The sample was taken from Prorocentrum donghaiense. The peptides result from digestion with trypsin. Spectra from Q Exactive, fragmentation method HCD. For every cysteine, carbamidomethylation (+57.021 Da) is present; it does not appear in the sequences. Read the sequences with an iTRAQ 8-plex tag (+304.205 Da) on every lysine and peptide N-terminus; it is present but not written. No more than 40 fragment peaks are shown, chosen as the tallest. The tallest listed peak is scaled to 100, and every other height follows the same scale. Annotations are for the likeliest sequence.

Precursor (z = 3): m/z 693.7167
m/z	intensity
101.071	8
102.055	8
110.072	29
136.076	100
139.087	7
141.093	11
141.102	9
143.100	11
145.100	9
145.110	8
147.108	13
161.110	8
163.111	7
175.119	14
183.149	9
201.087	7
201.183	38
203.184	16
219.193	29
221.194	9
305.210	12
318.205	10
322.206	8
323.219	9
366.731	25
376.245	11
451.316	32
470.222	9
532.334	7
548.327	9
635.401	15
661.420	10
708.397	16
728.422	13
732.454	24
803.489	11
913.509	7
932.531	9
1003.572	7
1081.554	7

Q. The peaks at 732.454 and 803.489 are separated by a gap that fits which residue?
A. Measured gap 71.035 versus residue mass 71.037: a match to alanine (A).

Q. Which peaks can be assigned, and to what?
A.
136.076 → immonium Y
451.316 → y1
732.454 → b5
728.422 → y4
305.210 → tag ion
803.489 → b6
376.245 → b1
661.420 → b4
932.531 → b7
548.327 → b3
102.055 → immonium E
101.071 → immonium Q
1003.572 → b8
913.509 → y6

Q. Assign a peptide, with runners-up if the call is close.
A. AATLAAEAYGQGGYK
Certainty: 0.99

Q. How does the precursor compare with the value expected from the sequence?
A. The m/z calculates to 693.7159, so the error is +1.2 ppm.

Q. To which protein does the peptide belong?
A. Uncharacterized protein (PCOR1329_LOCUS77282, A0ABN9XJ76, Prorocentrum cordatum), residues 104 to 118.

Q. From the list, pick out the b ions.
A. b1, b3, b4, b5, b6, b7 and b8.